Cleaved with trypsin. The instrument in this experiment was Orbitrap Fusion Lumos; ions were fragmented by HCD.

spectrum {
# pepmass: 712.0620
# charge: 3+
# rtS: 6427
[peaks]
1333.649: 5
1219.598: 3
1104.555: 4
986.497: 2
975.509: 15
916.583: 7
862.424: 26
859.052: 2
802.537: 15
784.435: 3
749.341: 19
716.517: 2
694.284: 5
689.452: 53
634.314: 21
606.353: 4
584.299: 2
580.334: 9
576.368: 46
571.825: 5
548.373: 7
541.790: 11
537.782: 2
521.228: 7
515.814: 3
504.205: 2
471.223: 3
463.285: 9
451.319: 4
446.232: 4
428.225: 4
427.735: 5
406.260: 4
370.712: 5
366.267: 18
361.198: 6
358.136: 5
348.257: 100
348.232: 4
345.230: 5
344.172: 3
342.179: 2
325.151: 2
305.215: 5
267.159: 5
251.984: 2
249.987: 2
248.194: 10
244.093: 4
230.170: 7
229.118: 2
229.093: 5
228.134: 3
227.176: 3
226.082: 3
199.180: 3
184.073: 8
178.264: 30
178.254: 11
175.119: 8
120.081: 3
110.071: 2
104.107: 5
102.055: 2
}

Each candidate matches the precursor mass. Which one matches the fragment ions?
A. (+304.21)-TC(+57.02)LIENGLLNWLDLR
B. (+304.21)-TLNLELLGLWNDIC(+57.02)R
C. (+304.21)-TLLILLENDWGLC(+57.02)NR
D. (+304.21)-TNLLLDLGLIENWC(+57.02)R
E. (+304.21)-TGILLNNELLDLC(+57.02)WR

Answer E: (+304.21)-TGILLNNELLDLC(+57.02)WR.

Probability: 99%
Peak annotations: E immonium 102.055; y1 175.119; int(IL-CO) 199.180; int(NE-H2O) 226.082; int(IL) 227.176; int(LN) 228.134; int(NN) 229.093; int(LD) 229.118; int(NE) 244.093; tag ion 305.215; int(LNN) 342.179; y2-NH3 344.172; int(NNE) 358.136; y2 361.198; b1 406.260; b2 463.285; int(LNNE) 471.223; y3-NH3 504.205; y3 521.228; a3 548.373; b3 576.368; y4 634.314; b4 689.452; y5 749.341; b5 802.537; y6 862.424; b6 916.583; y7 975.509; y8 1104.555